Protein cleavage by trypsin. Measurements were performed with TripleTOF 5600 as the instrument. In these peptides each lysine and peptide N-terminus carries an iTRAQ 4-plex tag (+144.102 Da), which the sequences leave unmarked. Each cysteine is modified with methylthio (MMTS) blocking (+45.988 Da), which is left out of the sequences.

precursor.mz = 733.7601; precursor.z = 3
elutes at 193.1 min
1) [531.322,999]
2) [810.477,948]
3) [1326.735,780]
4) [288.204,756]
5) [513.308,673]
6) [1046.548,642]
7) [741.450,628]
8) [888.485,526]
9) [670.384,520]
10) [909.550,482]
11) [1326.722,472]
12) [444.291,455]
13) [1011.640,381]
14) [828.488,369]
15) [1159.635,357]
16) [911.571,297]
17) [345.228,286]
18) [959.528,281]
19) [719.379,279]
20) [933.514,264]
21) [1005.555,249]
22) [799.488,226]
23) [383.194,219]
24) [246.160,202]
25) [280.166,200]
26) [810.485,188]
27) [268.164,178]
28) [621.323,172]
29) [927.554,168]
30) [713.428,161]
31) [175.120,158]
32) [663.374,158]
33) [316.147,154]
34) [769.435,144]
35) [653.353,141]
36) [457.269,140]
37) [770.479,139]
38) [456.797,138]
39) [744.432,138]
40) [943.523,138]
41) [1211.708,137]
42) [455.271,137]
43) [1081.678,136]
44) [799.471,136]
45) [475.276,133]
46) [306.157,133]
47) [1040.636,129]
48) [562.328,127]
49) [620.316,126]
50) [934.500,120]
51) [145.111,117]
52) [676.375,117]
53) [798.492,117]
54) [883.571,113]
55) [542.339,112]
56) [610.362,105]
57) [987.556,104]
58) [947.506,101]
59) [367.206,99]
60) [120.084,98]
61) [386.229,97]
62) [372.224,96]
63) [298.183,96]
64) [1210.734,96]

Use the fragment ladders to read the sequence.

A precursor at m/z 733.7601 with charge 3+ means a neutral mass of 2198.258 Da.

y ions, from the C-terminus, starting at water plus a proton (19.018):
y1 175.120: +156.102 = R
y2 288.204: +113.084 = L/I
y? 670.384: +382.180 = residues left unassigned
y? 888.485: +218.101 = perhaps A + F (order unknown)
y? 959.528: +71.043 = A
y? 1046.548: +87.020 = S
y? 1159.635: +113.087 = L/I
Gap between the last y ion and the whole peptide (MH+): 1039.63 = residues left unassigned

Stepping through the b ions from the N-terminus, beginning from a proton (1.007):
b1 246.160: +245.153 = T with the terminal +144.10
b2 345.228: +99.068 = V
b3 444.291: +99.063 = V
b4 531.322: +87.031 = S
b6 741.450: +210.128 = perhaps L/I + P (order unknown)
b7 828.488: +87.038 = S
b8 927.554: +99.066 = V
b9 1040.636: +113.082 = L/I

So far the sequence reads TVVS[gap 210.128]SVLLSA[gap 218.101][gap 382.180]LR, with masses in place of the unread parts. L = Leu or Ile.

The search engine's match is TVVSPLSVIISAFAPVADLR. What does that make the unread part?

PL accounts for the 210.128 gap (calc. 210.137).
FA accounts for the 218.101 gap (calc. 218.106).
PVAD accounts for the 382.180 gap (calc. 382.185).
Calculated mass 2198.280 Da; observed 2198.258 Da.

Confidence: secure
Peak labels: 175.120 y1 | 246.160 b1 | 268.164 internal-APV | 288.204 y2 | 345.228 b2 | 444.291 b3 | 513.308 b4-H2O | 531.322 b4 | 610.362 b5-H2O | 653.353 y6-NH3 | 670.384 y6 | 741.450 b6 | 810.485 b7-H2O | 828.488 b7 | 888.485 y8 | 909.550 b8-H2O | 927.554 b8 | 959.528 y9 | 1040.636 b9 | 1046.548 y10 | 1159.635 y11